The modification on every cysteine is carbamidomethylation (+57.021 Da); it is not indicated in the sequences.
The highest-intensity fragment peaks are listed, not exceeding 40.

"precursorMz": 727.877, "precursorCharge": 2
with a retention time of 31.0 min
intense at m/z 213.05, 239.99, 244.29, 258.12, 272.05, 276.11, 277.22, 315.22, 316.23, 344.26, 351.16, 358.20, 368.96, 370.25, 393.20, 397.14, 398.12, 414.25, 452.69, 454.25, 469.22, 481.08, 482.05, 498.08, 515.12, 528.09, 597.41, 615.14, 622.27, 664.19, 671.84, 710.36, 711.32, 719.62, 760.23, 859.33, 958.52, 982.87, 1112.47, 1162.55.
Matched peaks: 351.16 (y3 +GFK), 213.05 (b2 +IV), 344.26 (b3 +M)
Call: IVMETRPNYGFK
Assignment confidence: 90%
Modifications: none
Calculated monoisotopic mass: 1453.7388 Da
Intensity explained: 9%
Bond coverage: 3 of 11
Source protein: Probable licABCH operon regulator (licR, P46321)
Location: 140-151
Order not shown by the fragments: I1-V2, E4-Y9, G10-K12

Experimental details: Sample: Bacillus subtilis subsp. subtilis NCIB 3610 = ATCC 6051 = DSM 10. The proteins were cleaved with trypsin. Which fragmentation method? HCD. Fragment masses are of low resolution, good to about 0.5 m/z.